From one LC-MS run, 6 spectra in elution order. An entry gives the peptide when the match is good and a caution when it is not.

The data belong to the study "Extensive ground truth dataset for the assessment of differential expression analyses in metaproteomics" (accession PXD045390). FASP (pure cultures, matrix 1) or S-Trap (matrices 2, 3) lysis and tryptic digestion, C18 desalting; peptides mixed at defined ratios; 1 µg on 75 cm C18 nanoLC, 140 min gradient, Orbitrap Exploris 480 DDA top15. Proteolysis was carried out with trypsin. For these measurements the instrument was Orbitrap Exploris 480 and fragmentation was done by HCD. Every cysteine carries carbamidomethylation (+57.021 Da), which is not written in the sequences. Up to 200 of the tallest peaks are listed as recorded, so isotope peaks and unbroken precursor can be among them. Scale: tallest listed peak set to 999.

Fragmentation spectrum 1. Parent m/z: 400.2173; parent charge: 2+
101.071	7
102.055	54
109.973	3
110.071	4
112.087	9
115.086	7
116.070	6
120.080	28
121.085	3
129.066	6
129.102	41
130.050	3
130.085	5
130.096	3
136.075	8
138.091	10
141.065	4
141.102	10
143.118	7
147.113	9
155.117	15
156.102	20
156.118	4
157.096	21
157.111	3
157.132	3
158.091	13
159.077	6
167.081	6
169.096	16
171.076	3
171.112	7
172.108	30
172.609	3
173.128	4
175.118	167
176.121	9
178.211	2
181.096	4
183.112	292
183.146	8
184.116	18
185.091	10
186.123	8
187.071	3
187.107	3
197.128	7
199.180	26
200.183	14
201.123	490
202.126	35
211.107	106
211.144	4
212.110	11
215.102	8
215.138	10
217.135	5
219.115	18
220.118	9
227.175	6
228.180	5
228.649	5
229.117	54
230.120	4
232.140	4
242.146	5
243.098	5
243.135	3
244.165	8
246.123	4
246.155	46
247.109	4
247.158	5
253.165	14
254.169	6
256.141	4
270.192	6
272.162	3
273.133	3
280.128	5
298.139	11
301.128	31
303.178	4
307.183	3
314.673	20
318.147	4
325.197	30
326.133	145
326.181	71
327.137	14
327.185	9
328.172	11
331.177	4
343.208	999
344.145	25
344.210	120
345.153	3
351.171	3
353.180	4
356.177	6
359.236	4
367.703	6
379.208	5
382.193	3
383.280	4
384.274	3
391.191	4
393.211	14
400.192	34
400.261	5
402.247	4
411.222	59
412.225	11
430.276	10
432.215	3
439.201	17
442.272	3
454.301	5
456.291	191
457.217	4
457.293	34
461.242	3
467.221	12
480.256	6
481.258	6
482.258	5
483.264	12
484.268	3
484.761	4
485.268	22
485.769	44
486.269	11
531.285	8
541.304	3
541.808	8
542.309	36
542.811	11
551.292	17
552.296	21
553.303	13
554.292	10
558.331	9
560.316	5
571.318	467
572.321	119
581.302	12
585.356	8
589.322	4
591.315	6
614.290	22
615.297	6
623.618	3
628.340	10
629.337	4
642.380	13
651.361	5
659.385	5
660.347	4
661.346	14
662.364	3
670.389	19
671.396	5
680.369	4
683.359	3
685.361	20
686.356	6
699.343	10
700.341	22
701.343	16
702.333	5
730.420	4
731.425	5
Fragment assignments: y1 +R 175.118 | y2 +A 246.155 | y3 +P 343.208 | y5 +VE 571.318 | y6 +V 670.389 | b2 +EV 229.117 | y1-NH3 158.091 | y3-H2O 325.197 | y3-NH3 326.181 | y5-NH3 554.292 | b2-H2O 211.107 | a1 102.055 | a2 201.123 | internal PA-CO 141.102 | internal PA 169.096 | internal EPA-H2O 280.128 | internal EPA 298.139 | R-NH3 immonium 112.087 | y1 isotope 176.121 | a2 isotope 202.126 | b2-H2O isotope 212.110 | b2 isotope 230.120 | y2 isotope 247.158 | y3-NH3 isotope 327.185 | y3 isotope 344.210 | y5 isotope 572.321 | y6 isotope 671.396
Shortlist:
1. EVVEPAR, 0.45
2. VEIDPAR, 0.40
The fragments do not clearly separate these candidates.
Another precursor seems to contribute: M(ox)VATFGR/2 at m/z 399.20, with y2 232.140 | b2 247.109 | b3 318.147 | y3 379.208 | y4 480.256 | y5 551.292

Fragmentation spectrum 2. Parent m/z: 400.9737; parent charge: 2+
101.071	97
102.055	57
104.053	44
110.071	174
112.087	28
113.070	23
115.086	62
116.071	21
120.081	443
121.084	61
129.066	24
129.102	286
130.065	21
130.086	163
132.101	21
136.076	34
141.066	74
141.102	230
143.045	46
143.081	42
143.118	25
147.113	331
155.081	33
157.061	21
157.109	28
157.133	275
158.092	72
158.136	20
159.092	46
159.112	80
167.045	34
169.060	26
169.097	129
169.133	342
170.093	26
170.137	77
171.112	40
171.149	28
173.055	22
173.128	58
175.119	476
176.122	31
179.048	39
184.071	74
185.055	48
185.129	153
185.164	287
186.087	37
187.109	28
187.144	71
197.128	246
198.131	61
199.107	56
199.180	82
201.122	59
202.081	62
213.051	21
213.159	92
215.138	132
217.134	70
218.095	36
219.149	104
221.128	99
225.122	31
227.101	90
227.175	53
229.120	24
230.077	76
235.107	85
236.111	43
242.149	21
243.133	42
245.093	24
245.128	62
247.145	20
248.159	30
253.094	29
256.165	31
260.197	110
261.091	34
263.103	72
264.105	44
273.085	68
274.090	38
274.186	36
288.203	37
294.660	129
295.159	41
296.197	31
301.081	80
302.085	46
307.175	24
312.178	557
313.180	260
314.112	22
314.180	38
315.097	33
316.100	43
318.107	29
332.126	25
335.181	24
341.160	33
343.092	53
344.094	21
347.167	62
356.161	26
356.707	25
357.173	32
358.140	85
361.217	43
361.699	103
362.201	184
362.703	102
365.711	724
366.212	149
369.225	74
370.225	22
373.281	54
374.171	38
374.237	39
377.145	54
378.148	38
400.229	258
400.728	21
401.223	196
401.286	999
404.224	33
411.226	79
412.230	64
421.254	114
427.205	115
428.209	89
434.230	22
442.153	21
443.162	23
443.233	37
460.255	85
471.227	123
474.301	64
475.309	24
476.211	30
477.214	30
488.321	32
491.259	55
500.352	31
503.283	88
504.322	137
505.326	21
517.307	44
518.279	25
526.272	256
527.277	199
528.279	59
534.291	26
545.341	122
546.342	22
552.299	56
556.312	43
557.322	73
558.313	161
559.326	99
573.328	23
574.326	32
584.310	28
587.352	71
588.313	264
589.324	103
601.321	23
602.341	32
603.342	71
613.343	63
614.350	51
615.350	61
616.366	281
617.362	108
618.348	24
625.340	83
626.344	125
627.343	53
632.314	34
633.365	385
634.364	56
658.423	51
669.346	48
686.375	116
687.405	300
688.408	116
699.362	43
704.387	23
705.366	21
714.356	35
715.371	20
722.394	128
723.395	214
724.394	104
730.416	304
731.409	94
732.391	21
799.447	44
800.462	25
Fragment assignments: -
Shortlist: unassigned
Several fragments fit a peptide of similar m/z: NDFVPVVDHR/3 at m/z 399.87, with y1 175.119 | b2 230.077 | y2 312.178 | b3 377.145 | y3 427.205 | b4 476.211 | y4 526.272 | y5 625.340 | y6 722.394

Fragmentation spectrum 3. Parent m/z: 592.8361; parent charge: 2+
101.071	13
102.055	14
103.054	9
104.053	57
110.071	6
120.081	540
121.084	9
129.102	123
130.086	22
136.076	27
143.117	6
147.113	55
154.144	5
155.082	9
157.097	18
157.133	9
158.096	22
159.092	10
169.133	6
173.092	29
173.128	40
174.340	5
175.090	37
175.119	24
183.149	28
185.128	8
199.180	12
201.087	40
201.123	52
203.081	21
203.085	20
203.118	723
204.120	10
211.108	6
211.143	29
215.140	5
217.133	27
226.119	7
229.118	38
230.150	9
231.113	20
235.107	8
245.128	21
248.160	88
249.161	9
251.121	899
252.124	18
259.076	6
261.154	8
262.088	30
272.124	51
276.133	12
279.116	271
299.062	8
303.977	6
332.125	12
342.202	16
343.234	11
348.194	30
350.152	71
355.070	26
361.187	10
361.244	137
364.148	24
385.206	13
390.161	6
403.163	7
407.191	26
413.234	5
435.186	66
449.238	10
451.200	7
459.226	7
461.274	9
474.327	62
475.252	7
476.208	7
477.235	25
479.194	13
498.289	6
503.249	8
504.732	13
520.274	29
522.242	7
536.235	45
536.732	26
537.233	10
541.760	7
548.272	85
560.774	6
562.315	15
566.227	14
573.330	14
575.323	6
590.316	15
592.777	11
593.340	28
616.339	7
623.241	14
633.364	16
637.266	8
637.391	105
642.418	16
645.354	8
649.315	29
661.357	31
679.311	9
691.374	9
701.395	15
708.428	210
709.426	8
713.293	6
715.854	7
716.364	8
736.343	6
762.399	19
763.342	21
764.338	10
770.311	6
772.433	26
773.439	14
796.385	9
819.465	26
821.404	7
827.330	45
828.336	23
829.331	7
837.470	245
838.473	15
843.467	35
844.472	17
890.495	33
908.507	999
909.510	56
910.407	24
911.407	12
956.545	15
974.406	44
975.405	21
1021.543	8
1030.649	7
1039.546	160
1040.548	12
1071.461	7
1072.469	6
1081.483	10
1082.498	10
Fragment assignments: y1 +R 175.119 | y5 573.330 | y6 +Q 701.395 | y7 +A 772.433 | y8 +A 843.467 | y9 +L 956.545 | b2 +DI 229.118 | b3 +L 342.202 | b4 +A 413.234 | b2-H2O 211.108 | a2 201.123 | Q immonium 101.071 | E immonium 102.055 | y7 isotope 773.439 | y8 isotope 844.472
Shortlist:
1. DILAAQGLEVR, 0.45
Another precursor seems to contribute: FMAEAYILTK/2 at m/z 593.81, with y1 147.113 | y2 248.160 | b2 279.116 | b3 350.152 | y3 361.244 | y4 474.327 | b4 479.194 | y5 637.391 | y6 708.428 | b6 713.293 | y7 837.470 | y8 908.507 | y9 1039.546

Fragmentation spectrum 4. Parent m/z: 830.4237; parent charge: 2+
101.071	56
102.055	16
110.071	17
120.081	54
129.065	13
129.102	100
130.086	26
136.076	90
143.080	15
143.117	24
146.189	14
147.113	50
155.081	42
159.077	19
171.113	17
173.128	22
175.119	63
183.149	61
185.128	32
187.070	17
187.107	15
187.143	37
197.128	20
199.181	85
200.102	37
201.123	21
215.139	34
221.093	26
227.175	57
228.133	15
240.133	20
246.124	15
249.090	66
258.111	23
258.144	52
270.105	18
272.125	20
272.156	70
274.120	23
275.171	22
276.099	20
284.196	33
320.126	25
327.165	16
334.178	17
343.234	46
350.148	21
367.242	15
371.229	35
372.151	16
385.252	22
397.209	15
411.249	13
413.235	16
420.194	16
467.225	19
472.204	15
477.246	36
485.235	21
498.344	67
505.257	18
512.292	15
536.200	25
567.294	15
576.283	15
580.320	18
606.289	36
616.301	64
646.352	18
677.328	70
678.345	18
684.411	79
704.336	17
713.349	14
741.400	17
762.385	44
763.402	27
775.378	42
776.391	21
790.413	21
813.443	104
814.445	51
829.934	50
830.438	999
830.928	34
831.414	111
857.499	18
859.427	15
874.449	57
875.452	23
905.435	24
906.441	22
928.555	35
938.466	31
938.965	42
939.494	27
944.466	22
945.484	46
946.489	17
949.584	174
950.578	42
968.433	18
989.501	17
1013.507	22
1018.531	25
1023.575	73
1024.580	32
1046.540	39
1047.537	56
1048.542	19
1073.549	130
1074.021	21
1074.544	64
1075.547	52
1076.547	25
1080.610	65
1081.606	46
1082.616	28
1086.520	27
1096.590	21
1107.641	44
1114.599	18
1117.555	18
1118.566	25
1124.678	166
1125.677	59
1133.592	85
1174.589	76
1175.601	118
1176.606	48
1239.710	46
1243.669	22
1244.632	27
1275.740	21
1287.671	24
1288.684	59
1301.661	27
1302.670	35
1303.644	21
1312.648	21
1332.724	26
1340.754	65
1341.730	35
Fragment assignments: -
Shortlist: none found

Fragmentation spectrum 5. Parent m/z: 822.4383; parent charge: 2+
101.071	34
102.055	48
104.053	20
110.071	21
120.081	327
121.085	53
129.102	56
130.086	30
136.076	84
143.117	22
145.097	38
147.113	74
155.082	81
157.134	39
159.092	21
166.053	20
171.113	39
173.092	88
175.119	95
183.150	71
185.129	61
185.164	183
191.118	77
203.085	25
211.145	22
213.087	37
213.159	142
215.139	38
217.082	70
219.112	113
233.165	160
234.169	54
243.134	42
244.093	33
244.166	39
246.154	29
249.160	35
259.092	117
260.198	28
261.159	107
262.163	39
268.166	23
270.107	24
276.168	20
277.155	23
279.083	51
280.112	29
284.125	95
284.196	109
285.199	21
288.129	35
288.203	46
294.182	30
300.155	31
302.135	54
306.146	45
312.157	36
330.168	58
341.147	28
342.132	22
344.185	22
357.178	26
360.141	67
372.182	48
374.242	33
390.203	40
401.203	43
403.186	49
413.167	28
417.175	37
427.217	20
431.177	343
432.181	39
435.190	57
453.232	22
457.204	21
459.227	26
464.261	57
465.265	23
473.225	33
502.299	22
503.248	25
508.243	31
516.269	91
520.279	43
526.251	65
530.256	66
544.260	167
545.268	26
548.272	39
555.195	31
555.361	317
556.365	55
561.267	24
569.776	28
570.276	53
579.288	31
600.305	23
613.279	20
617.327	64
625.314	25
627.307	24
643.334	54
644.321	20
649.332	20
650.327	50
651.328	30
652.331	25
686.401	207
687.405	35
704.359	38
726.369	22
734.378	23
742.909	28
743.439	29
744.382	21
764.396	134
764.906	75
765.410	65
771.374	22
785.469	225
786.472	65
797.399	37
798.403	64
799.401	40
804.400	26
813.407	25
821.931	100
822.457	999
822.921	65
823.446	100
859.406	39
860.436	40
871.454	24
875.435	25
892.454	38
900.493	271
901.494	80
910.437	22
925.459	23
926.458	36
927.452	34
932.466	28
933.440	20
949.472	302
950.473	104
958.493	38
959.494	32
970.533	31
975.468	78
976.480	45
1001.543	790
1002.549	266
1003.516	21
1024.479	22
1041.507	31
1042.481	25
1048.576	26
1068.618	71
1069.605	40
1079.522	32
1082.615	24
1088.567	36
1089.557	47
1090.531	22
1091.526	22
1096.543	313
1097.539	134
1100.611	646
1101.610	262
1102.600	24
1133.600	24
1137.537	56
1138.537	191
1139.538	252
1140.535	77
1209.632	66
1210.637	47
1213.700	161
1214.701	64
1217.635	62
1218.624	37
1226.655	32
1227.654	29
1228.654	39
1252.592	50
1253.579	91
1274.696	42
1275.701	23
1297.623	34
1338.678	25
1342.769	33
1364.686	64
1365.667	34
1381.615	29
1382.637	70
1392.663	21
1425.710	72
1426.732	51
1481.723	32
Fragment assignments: y1 +R 175.119 | y2 +I 288.203 | y5 +PGI 555.361 | y6 +M 686.401 | y7 +V 785.469 | y8 +D 900.493 | y9 +T 1001.543 | y10 +V 1100.611 | y11 +I 1213.700 | b2 +AT 173.092 | b3 +E 302.135 | b4 +E 431.177 | b5 +I 544.260 | b6 +V 643.334 | b7 +T 744.382 | b8 +D 859.406 | b2-H2O 155.082 | b3-H2O 284.125 | b4-H2O 413.167 | b5-H2O 526.251 | b6-H2O 625.314 | b7-H2O 726.369 | a2 145.097 | a5 516.269 | internal PGI 268.166 | internal GII 284.196 | internal TEE-H2O 342.132 | internal TEE 360.141 | internal TEEI 473.225 | E immonium 102.055 | M immonium 104.053 | internal GII isotope 285.199 | b4 isotope 432.181 | b5 isotope 545.268 | y5 isotope 556.365 | y6 isotope 687.405 | y7 isotope 786.472 | y8 isotope 901.494 | y9 isotope 1002.549 | y10 isotope 1101.610 | y11 isotope 1214.701
Shortlist:
1. ATEEIVTDVMPGIIR, 0.99
PTMs: none | Mass error: +1.2 ppm | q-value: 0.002 | Residues the ladder does not order: A1-T2, P11-I13
Another precursor seems to contribute: FLENPDQFADAFAR/2 at m/z 820.89, with y2 246.154 | b2 261.159 | b3 390.203 | y4 464.261 | y5 579.288 | y6 650.327 | y7 797.399 | y10 1137.537

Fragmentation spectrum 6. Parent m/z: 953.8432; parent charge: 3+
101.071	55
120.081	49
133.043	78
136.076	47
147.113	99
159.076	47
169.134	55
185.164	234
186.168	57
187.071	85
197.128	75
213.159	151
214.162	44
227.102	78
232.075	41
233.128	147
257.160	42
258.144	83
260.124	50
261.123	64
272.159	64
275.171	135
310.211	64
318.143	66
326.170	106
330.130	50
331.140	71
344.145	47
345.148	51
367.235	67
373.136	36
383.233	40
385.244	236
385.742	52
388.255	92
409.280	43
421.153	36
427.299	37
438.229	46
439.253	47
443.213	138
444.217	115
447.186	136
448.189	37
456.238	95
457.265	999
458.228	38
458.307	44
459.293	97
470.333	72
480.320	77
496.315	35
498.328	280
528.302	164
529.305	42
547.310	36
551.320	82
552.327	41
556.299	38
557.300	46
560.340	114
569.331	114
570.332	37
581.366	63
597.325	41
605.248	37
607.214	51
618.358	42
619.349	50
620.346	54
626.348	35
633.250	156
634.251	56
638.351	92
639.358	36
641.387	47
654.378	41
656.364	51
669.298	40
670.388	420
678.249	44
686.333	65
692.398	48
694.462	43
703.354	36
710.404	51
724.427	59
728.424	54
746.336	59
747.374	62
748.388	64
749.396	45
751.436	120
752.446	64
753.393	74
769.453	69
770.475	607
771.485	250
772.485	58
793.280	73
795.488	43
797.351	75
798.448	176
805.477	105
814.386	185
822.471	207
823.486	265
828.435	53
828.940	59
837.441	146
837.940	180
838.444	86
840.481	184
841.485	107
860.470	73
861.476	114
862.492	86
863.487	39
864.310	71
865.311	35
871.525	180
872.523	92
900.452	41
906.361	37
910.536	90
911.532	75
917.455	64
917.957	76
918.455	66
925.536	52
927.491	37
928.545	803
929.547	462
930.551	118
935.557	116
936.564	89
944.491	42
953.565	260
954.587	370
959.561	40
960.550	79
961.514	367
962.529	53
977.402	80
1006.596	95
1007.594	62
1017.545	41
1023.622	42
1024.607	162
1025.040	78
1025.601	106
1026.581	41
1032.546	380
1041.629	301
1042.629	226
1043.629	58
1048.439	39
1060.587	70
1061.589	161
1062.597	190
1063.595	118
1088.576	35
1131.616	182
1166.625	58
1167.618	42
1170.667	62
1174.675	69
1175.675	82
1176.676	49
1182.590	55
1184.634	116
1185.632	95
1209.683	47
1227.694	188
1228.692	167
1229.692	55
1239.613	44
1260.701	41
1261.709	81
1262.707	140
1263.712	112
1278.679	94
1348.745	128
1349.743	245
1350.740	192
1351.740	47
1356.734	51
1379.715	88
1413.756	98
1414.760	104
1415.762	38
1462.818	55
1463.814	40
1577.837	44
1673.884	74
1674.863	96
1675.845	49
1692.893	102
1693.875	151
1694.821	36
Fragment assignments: -
Shortlist: no confident match
Several fragments fit a peptide of similar m/z: TGTPVLSLAIACPYGEGEIGTPLTAIQK/3 at m/z 953.17, with y1 147.113 | b2 159.076 | b3 260.124 | y2 275.171 | y3 388.255 | y4 459.293 | y5 560.340 | b6 569.331 | b7 656.364 | y7 770.475 | b9 840.481 | y8 871.525 | y9 928.545 | b10 953.565 | b11 1024.607 | y10 1041.629 | y11 1170.667 | b12 1184.634 | y12 1227.694 | y13 1356.734 | y14 1413.756 | y16 1673.884